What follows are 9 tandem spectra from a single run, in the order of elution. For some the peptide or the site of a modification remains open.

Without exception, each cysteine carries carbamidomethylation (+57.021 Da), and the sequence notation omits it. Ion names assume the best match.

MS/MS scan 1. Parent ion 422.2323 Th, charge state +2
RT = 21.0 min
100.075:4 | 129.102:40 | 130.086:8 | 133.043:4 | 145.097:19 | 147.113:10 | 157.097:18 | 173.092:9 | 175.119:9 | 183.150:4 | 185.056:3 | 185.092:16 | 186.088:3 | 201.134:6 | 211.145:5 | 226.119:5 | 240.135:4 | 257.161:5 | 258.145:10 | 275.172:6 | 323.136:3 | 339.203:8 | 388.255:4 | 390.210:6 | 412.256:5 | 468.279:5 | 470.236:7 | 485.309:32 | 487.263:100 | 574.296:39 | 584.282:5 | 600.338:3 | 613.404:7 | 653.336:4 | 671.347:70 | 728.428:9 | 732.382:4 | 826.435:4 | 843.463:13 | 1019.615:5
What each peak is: -
Leading candidate: unknown

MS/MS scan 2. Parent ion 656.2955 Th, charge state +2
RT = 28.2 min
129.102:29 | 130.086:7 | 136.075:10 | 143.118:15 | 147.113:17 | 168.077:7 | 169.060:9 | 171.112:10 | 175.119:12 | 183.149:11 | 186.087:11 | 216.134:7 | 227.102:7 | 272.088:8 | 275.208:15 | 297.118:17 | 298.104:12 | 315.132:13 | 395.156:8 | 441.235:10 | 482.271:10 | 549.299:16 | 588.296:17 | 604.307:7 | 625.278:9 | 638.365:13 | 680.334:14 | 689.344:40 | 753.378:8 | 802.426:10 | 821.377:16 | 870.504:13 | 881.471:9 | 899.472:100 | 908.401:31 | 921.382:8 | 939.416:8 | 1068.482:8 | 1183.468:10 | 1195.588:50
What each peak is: 147.113 -> y1 +K, 939.416 -> y7, 1068.482 -> y8 +E, 1183.468 -> y9 +D, 129.102 -> y1-H2O, 130.086 -> y1-NH3, 227.102 -> b2-NH3, 216.134 -> a2, 136.075 -> Y immonium
Leading candidate: KDESEHEFYK
Estimated confidence: 75%
Other candidates: another sequence or form, 25%

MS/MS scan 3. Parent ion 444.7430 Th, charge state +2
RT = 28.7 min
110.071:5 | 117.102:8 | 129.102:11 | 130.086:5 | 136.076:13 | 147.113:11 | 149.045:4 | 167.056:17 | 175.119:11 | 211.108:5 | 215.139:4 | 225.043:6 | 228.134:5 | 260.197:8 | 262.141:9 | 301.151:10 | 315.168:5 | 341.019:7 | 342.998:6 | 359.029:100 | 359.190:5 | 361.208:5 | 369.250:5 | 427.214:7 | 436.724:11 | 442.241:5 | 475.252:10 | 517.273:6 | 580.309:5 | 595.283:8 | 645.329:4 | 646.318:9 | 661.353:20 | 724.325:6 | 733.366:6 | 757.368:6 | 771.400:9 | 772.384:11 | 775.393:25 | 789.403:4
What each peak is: 147.113 -> y1 +K, 260.197 -> y2 +I, 315.168 -> b3 +KDA, 129.102 -> y1-H2O, 130.086 -> y1-NH3
Leading candidate: KDAENAIK
Estimated confidence: 25%
Other candidates: another sequence or form, 75%

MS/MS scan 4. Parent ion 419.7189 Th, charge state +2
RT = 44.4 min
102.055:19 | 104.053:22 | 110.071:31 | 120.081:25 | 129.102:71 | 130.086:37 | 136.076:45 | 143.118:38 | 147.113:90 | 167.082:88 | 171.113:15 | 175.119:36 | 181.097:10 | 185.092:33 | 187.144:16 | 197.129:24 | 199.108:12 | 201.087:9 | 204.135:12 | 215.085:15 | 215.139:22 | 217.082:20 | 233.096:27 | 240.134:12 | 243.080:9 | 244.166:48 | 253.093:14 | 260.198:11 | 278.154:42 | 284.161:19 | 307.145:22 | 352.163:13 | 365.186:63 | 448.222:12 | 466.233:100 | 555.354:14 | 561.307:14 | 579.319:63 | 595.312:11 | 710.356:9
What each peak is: -
Leading candidate: none found

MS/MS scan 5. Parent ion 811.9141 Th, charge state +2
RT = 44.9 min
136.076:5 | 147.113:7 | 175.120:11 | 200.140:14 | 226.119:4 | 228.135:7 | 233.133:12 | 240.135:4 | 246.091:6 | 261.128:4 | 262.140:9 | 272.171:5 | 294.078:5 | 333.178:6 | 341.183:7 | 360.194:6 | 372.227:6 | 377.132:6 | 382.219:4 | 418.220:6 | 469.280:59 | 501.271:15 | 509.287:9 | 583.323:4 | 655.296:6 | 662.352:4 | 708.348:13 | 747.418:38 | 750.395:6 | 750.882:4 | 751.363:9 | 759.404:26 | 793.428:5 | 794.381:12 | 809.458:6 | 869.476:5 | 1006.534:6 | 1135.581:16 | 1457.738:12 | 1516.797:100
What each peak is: 147.113 -> y1 +K, 262.140 -> y2 +D, 333.178 -> y3 +A, 501.271 -> y5 +PA, 869.476 -> y9, 1006.534 -> y10 +H, 261.128 -> b2 +M(ox)I, 360.194 -> b3 +V, 233.133 -> a2
Leading candidate: M(ox)IVEGAHGPITPAADK
Estimated confidence: 90%

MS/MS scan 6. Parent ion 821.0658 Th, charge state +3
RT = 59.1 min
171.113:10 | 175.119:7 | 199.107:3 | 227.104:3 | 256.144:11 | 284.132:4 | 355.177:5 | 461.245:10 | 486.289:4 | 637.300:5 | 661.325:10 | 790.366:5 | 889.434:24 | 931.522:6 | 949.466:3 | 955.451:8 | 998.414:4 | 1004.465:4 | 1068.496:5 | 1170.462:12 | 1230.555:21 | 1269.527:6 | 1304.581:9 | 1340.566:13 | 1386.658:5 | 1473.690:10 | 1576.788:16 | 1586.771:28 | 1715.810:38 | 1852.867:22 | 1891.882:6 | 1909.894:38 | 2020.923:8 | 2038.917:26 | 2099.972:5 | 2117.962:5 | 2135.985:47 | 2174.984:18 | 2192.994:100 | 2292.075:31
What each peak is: -
Leading candidate: no peptide assigned

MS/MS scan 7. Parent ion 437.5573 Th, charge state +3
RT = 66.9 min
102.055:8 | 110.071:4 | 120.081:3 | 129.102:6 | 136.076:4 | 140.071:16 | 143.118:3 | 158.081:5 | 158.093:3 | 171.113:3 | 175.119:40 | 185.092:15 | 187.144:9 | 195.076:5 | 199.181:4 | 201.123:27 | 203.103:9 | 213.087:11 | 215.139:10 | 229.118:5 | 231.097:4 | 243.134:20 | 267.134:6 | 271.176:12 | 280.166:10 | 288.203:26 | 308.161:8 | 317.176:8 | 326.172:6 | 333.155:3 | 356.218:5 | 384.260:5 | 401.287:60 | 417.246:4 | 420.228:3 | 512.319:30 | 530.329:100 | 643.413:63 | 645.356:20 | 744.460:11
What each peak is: -
Leading candidate: no peptide assigned

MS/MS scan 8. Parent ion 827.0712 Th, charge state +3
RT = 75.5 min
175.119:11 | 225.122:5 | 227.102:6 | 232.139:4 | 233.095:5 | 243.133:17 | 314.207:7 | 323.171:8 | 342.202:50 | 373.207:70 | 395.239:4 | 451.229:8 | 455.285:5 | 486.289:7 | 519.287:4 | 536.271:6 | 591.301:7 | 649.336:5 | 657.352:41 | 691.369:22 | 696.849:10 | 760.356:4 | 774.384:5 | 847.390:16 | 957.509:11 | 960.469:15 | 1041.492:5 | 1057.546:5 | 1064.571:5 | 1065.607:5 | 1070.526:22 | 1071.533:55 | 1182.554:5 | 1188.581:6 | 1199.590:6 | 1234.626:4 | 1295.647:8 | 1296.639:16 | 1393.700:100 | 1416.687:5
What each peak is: -
Leading candidate: unknown

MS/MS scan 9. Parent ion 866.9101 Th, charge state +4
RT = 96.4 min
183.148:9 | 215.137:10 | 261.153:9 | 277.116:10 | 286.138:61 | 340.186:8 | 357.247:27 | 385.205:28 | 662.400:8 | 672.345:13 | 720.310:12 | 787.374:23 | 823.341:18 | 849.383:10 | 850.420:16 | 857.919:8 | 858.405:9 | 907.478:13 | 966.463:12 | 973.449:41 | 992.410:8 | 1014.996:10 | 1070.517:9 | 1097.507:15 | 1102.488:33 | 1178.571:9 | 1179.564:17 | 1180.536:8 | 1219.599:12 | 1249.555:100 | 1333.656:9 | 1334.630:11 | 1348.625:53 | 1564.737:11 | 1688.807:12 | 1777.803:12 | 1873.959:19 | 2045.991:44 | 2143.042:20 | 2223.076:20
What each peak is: -
Leading candidate: none found

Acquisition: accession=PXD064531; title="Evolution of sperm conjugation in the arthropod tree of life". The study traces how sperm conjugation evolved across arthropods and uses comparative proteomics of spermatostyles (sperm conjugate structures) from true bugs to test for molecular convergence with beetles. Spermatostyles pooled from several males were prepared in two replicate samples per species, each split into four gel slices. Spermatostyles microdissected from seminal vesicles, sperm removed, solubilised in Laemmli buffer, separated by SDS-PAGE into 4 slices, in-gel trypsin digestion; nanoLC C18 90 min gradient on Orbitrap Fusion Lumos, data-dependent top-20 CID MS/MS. Conditions of this sample: organism: Cuerna striata; material: spermatostyles (pooled from several males); extract: SDS-PAGE gel slice, in-gel tryptic digest; fraction: gel slice 3. Proteins were proteolysed with trypsin. The instrument in this experiment was Orbitrap Fusion Lumos.